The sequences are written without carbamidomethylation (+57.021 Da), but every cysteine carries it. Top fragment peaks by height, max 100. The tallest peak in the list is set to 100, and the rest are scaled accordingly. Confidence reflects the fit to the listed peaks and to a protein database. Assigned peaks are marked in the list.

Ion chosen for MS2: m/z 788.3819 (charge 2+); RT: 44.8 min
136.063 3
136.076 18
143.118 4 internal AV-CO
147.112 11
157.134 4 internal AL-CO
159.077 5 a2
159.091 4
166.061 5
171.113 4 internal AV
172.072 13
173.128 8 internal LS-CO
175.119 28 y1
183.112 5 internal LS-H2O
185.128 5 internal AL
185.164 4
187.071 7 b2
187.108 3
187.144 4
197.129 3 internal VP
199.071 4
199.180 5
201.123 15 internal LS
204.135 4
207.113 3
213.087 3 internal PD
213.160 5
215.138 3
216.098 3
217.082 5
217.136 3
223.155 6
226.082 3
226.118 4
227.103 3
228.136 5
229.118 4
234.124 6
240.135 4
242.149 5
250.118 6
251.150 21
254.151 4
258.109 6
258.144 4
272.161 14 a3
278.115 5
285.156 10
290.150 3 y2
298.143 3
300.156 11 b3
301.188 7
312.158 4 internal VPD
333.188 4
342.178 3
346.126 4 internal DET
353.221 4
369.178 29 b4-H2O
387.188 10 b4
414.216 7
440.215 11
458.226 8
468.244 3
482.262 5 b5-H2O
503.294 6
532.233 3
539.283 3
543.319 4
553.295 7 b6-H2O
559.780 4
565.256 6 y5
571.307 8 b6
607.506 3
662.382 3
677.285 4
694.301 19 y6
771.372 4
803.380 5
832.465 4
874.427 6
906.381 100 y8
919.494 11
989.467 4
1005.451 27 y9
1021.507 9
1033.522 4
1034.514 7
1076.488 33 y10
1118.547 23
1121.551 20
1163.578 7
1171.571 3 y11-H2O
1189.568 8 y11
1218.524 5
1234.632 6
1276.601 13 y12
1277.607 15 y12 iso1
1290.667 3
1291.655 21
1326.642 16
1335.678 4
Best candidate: DALSLAVPDETSSDR - 0.99
Modified residues: none | Elemental formula: C64H106N18O28 | Monoisotopic mass: 1574.7424 Da | Bonds covered: 10 of 14 | Precursor neutral mass: 1574.749 Da | Stretches of unproven order: D1-A2, P8-D9, T11-S13

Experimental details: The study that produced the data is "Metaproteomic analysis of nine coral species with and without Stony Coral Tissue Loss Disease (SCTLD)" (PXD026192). Experimental condition: organism: Pseudodiploria clivosa; material: coral nubbin (tissue with skeleton). Protease for the digest: trypsin. MS/MS acquired on Orbitrap Fusion Lumos.